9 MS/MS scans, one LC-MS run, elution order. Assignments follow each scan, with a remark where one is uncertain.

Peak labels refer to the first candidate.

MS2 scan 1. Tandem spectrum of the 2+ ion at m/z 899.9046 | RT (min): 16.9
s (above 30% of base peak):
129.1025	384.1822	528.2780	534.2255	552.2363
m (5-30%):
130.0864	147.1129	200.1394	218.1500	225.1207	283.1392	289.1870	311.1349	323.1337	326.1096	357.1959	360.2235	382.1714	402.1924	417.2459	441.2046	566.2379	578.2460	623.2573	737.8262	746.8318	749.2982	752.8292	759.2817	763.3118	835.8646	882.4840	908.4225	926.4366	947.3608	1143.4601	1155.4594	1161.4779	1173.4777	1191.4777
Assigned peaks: none
Candidate sequences: unidentified

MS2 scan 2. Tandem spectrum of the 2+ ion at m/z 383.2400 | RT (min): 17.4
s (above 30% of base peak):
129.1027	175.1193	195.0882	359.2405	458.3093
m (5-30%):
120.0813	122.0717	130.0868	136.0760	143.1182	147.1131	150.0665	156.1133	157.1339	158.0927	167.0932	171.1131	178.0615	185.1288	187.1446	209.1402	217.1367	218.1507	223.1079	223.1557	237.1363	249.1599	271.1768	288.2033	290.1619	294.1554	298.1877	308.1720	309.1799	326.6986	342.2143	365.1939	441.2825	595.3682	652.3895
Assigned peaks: 175.1193 y1, 288.2033 y2, 359.2405 y3, 458.3093 y4, 595.3682 y5, 298.1877 y5²⁺, 652.3895 y6, 326.6986 y6²⁺, 171.1131 b2, 308.1720 b3, 158.0927 y1-NH3, 271.1768 y2-NH3, 342.2143 y3-NH3, 441.2825 y4-NH3, 290.1619 b3-H2O, 143.1182 a2, 157.1339 internal-AL-CO, 167.0932 internal-GH-CO, 185.1288 internal-AL, 195.0882 internal-GH, 209.1402 internal-HV-CO, 237.1363 internal-HV, 294.1554 internal-GHV, 365.1939 internal-GHVA
Candidate sequences:
#1 IGHVALR - strong, 95%

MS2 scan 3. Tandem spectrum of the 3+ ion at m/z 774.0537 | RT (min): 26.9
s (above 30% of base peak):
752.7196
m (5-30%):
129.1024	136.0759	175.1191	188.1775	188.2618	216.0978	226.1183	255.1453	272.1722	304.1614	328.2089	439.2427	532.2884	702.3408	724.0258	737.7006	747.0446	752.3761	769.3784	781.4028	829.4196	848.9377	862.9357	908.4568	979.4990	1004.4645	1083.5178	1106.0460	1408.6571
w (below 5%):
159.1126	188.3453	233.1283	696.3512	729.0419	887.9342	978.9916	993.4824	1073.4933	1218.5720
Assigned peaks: none
Candidate sequences: no peptide assigned

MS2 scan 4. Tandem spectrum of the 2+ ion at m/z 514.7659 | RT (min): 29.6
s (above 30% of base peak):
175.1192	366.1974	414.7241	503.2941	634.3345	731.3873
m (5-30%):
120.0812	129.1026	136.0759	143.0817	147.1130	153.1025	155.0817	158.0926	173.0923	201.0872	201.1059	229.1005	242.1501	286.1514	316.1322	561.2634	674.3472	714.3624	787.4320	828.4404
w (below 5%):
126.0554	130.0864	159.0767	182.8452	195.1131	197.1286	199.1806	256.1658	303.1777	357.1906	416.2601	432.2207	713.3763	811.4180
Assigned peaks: 175.1192 y1, 303.1777 y2, 416.2601 y3, 503.2941 y4, 634.3345 y5, 731.3873 y6, 366.1974 y6²⁺, 828.4404 y7, 414.7241 y7²⁺, 201.0872 b2, 158.0926 y1-NH3, 286.1514 y2-NH3, 713.3763 y6-H2O, 714.3624 y6-NH3, 357.1906 y6-H2O²⁺, 811.4180 y7-NH3, 173.0923 a2, 195.1131 internal-PP, 201.1059 internal-PM-CO, 229.1005 internal-PM, 242.1501 internal-LQ, 316.1322 internal-PMS
Candidate sequences:
#1 AEPPMSLQR - very strong, 99%
Source protein: Ubinuclein-2 (UBN2, Q6ZU65) | Position in protein: 80-88 | Protein's organism: Homo sapiens

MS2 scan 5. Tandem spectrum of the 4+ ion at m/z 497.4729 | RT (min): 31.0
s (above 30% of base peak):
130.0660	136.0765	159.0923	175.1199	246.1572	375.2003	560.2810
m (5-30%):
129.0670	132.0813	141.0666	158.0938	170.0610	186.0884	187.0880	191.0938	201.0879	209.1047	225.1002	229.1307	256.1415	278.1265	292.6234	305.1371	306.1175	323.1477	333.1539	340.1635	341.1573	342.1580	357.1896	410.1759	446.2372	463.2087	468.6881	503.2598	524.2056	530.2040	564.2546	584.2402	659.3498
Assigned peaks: none
Candidate sequences: none found

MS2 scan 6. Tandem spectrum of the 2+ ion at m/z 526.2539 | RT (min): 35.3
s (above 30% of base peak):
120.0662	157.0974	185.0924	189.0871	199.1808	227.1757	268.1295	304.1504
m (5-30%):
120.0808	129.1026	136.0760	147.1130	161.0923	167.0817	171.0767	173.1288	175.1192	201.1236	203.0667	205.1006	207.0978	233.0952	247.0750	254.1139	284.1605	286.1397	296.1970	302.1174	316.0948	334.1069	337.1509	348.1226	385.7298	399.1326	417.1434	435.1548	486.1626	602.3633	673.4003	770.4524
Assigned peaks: none
Candidate sequences: not identified

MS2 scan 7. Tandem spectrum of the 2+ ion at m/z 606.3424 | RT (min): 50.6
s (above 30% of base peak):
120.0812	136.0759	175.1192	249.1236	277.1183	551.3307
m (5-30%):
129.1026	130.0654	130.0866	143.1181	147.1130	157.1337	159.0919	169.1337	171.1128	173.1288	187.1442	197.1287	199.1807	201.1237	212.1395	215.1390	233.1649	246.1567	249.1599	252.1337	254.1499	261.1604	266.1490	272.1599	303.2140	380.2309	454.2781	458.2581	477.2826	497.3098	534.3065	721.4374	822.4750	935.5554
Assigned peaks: none
Candidate sequences: no reliable match

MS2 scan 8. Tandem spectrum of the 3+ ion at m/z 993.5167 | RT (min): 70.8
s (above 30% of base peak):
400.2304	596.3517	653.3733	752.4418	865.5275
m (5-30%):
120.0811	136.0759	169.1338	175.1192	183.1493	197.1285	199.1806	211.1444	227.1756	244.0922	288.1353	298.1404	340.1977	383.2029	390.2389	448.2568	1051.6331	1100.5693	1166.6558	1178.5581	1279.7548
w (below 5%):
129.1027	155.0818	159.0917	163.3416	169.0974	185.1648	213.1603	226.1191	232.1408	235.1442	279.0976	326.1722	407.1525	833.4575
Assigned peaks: none
Candidate sequences: no confident match

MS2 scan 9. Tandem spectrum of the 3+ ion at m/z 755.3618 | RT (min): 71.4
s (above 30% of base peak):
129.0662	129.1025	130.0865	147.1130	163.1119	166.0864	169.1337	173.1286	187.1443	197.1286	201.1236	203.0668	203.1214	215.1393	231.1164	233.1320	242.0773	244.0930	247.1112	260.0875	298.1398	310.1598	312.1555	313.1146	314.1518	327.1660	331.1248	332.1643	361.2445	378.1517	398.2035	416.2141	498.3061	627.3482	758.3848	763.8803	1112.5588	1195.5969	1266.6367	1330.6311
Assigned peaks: none
Candidate sequences: not identified

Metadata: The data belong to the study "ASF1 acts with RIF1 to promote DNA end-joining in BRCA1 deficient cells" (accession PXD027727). The biological material was derived from Homo sapiens. Conditions of this sample: strain: HEK293T; material: cells; genotype: overexpression of SFB-tagged ASF1A; treatment: bait: SFB-ASF1A; extract: tandem affinity purification. Digestion enzyme: trypsin. These are HCD spectra acquired on Q Exactive HF.